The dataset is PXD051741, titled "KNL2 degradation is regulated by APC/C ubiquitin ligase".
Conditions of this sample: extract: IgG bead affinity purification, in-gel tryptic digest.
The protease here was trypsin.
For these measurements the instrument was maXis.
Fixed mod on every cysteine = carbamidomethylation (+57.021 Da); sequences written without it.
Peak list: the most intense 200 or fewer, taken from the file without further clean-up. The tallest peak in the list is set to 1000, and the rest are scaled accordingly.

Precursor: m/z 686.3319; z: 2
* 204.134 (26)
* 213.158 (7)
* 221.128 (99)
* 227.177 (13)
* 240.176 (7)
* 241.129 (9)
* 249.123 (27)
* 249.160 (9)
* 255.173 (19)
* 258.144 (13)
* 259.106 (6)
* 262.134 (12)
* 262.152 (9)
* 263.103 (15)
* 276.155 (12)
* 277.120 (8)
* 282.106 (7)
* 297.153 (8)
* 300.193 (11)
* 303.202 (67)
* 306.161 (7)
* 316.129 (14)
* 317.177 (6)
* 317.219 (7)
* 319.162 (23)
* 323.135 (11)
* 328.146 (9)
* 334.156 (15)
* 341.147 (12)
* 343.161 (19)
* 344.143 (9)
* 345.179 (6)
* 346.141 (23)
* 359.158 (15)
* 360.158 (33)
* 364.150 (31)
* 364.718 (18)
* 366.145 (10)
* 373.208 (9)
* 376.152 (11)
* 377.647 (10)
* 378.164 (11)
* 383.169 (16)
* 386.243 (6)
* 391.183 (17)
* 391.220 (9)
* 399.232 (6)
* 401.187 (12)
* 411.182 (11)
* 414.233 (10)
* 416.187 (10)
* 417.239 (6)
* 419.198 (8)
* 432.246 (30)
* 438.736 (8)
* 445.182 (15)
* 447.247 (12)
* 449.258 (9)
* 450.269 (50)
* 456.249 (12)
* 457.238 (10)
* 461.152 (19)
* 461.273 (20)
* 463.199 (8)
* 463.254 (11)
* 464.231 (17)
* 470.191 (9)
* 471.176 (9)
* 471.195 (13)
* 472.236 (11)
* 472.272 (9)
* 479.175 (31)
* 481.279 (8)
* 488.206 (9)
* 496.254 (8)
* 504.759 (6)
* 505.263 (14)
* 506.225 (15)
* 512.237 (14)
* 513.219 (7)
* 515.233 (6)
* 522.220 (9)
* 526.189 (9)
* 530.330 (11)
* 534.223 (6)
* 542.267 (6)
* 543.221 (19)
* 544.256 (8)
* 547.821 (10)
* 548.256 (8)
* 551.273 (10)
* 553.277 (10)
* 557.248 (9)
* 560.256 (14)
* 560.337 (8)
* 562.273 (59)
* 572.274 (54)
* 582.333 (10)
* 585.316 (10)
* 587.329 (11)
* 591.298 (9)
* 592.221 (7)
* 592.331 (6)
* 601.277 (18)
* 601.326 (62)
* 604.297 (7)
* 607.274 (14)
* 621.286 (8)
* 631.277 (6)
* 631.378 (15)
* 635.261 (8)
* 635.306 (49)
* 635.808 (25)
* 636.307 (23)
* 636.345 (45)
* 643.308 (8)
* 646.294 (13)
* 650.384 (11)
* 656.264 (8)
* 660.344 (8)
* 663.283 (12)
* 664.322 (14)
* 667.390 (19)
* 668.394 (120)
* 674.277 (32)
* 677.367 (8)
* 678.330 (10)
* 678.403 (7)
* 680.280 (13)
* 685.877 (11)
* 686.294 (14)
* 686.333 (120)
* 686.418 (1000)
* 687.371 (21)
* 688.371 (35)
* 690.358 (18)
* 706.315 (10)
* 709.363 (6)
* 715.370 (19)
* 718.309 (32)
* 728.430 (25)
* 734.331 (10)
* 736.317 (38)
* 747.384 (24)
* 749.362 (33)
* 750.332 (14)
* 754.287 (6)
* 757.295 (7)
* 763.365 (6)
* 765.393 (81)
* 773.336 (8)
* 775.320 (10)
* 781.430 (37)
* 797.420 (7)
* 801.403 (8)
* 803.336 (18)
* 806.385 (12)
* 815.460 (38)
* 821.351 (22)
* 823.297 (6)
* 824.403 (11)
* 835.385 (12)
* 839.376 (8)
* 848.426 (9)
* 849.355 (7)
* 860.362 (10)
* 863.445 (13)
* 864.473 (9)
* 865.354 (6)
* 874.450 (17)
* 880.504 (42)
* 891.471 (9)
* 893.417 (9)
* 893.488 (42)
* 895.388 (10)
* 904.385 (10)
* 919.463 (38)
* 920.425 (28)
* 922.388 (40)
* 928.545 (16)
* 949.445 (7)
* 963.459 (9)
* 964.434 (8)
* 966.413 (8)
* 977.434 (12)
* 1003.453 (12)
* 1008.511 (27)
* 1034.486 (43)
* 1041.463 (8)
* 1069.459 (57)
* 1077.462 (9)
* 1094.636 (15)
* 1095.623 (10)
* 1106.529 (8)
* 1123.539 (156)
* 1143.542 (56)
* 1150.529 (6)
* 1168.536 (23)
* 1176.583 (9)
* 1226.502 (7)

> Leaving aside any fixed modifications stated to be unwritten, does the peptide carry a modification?
Nope.

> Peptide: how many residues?
11 amino acid residues.

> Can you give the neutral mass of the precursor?
1370.649 Da, the result of (m/z minus 1.00728) times 2.

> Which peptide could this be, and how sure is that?
TFDDKEWFVGK (confidence 0.99)

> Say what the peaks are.
1123.54 [y9], 686.33 [prec++], 221.13 [a2], 765.39 [y6], 303.20 [y3], 562.27 [y9++], 1069.46 [b8], 450.27 [y4], 636.35 [y5], 893.49 [y7], 922.39 [b7], 736.32 [b6], 718.31 [b6-H2O], 364.15 [b3], 479.18 [b4], 1008.51 [y8], 249.12 [b2], 204.13 [y2], 747.38 [y6-H2O], 1168.54 [b9], 346.14 [b3-H2O], 506.23 [FDDK internal], 359.16 [DDK internal], 607.27 [b5], 447.25 [y7++], 904.39 [b7-H2O], 1041.46 [a8], 438.74 [y7-NH3++], 463.20 [EWF internal], 496.25 [y8-NH3++], 504.76 [y8++], 1150.53 [b9-H2O]
Likely co-fragmented peptide: FETLVNHLIER (2+), giving 277.12 [b2], 378.16 [b3], 530.33 [y4], 667.39 [y5], 781.43 [y6], 880.50 [y7], 1094.64 [y9]